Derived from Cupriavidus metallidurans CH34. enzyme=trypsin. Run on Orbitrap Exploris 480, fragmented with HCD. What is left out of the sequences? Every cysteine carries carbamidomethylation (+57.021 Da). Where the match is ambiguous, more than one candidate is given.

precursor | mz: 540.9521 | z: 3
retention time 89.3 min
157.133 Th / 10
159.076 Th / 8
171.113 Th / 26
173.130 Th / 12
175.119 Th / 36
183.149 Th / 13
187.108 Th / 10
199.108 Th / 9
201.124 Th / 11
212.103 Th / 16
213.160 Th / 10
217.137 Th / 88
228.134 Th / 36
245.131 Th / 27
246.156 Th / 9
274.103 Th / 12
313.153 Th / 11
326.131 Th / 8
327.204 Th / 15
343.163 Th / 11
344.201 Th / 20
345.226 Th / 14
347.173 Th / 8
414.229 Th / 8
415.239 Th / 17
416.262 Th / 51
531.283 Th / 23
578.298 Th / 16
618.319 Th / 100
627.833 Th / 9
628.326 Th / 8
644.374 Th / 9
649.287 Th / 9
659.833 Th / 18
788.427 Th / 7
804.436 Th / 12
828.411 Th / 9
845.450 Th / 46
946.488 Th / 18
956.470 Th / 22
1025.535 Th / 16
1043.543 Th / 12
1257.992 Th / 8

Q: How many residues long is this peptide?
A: Peptide length = 16 residues.

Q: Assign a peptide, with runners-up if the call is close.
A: MIVAYPTGGISDAVAR 99%

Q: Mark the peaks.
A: 175.119 y(1) | 246.156 y(2) | 345.226 y(3) | 416.262 y(4) | 531.283 y(5) | 618.319 y(6) | 788.427 y(8) | 845.450 y(9) | 946.488 y(10) | 1043.543 y(11) | 245.131 b(2) | 344.201 b(3) | 415.239 b(4) | 578.298 b(5) | 828.411 y(9)-NH3 | 414.229 y(9)-H2O^2+ | 1025.535 y(11)-H2O | 217.137 a(2) | 159.076 internal TG | 171.113 internal VA | 173.130 internal IS-CO | 199.108 internal PT | 201.124 internal IS | 213.160 internal IV | 228.134 internal GGI | 274.103 internal SDA | 313.153 internal PTGG

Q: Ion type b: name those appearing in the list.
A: b2, b3, b4 and b5.

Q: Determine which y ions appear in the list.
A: y1, y2, y3, y4, y5, y6, y8, y9, y10 and y11.

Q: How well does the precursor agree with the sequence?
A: The m/z should be 540.9520 in theory, so the error is +0.2 ppm.